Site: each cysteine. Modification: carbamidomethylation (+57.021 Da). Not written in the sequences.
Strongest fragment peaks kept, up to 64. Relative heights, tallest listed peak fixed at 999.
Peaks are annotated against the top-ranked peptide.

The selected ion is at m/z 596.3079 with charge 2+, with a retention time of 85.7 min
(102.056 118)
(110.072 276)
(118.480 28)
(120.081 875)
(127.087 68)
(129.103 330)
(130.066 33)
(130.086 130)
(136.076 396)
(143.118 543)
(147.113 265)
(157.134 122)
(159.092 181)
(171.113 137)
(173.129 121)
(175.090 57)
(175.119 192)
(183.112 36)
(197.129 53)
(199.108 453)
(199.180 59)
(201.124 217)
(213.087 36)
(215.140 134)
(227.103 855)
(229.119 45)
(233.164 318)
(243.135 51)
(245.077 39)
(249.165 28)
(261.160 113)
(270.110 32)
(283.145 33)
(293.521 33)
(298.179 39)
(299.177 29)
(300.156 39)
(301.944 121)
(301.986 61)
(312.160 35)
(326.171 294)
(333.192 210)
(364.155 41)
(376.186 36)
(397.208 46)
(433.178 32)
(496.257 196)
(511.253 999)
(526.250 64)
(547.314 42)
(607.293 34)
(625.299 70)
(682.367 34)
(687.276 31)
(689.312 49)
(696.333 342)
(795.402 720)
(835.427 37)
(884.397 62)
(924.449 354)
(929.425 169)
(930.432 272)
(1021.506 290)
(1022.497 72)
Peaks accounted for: 147.113 [y(1) +K] | 333.192 [y(2) +W] | 496.257 [y(3) +Y] | 625.299 [y(4) +E] | 696.333 [y(5) +A] | 795.402 [y(6) +V] | 924.449 [y(7) +E] | 1021.506 [y(8) +P] | 511.253 [y(8) 2+] | 171.113 [b(2) +GL] | 397.208 [b(4) +PE] | 129.103 [y(1)-H2O] | 130.086 [y(1)-NH3] | 607.293 [y(4)-H2O] | 143.118 [a(2)] | 199.108 [PE-CO internal] | 201.124 [EV-CO internal] | 227.103 [PE internal] | 229.119 [EV internal] | 300.156 [EVA internal] | 326.171 [PEV internal] | 526.250 [PEVAE internal] | 689.312 [PEVAEY internal] | 102.056 [imm. E] | 136.076 [imm. Y] | 159.092 [imm. W]
Putative peptide: GLPEVAEYWK
Est. probability: 0.99
Modifications: none; Calculated monoisotopic mass: 1190.5972 Da; Mass error: +3.4 ppm; Explained intensity: 66%; Bonds covered: 8 of 9; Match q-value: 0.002; Order not fixed by the main ion series: G1-L2

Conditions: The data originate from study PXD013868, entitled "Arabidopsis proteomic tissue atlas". Biological source: Arabidopsis thaliana. Experimental condition: strain: Columbia-0; genotype: wild type. The digestion used trypsin. The fragmentation method was HCD, and the measurements were made on Q Exactive HF.